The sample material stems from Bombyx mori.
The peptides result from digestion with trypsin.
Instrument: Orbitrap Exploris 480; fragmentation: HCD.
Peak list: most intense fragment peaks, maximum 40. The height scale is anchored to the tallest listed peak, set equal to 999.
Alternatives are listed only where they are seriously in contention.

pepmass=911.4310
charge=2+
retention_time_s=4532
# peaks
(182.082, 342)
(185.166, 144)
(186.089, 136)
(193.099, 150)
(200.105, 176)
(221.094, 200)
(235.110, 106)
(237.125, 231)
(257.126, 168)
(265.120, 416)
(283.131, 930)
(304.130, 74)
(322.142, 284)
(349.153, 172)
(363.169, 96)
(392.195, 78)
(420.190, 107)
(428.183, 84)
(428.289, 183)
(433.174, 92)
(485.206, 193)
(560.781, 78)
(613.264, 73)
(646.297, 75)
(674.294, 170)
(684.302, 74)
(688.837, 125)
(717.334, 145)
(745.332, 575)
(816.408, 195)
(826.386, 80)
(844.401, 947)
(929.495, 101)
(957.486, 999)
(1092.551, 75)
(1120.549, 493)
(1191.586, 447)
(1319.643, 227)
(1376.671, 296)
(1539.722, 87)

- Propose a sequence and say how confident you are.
  #1 YGQSTHAVIYAQGYTY (0.99)

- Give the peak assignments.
  y1 182.08
y2 283.13
b2 221.09
b3 349.15
b6 674.29
b7 745.33
b8 844.40
b9 957.49
b10 1120.55
b10^2 560.78
b11 1191.59
b12 1319.64
b13 1376.67
b13^2 688.84
b14 1539.72
y2-H2O 265.12
y3-H2O 428.18
y4-H2O 485.21
y5-H2O 613.26
y6-H2O 684.30
b8-H2O 826.39
a2 193.10
a6 646.30
a7 717.33
a8 816.41
a9 929.50
a10 1092.55
GQ internal 186.09
AQ internal 200.11
YA internal 235.11
AQG internal 257.13
GYT-H2O internal 304.13
GYT internal 322.14
YAQ internal 363.17
YAQG internal 420.19

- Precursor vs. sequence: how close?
  The computed m/z is 911.4258; the error is therefore +5.8 ppm.

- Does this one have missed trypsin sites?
  There are none.

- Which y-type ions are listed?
  y1 and y2.